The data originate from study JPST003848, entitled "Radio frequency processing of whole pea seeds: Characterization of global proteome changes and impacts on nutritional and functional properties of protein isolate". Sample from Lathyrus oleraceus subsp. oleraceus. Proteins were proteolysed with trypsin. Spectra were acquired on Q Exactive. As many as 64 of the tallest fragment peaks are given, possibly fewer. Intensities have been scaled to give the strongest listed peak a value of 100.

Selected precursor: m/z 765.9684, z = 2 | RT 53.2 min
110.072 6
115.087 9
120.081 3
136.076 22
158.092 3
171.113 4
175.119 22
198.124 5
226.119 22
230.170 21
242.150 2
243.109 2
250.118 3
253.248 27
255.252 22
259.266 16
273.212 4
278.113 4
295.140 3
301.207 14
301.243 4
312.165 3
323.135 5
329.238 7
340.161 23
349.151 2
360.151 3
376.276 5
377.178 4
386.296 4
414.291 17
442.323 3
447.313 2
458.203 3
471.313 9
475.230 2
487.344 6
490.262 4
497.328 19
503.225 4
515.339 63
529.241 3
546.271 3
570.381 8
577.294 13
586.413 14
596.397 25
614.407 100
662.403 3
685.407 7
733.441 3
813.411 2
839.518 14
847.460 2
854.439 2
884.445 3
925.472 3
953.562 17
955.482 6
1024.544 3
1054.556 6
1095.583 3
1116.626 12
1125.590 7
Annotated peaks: 376.276 = y1 +K[TMT6plex]; 447.313 = y2 +A; 662.403 = y4 +SQ; 733.441 = y5 +A; 329.238 = b1 +[TMT6plex]-V; 442.323 = b2 +I; 570.381 = b3 +Q; 685.407 = b4 +D; 301.243 = a1; 230.170 = cleaved tag
Leading candidate: [TMT6plex]-VIQDIASQAK[TMT6plex]
Probability: 90%
Calculated monoisotopic mass: 1529.9183 Da; Cleavages seen: 8 of 9; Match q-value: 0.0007; Protein match: ATP synthase subunit O, mitochondrial (KIW84_055786, A0A9D5AKD5); Protein positions: 118-127; Measured neutral mass: 1529.922 Da; Order not shown by the fragments: S7-Q8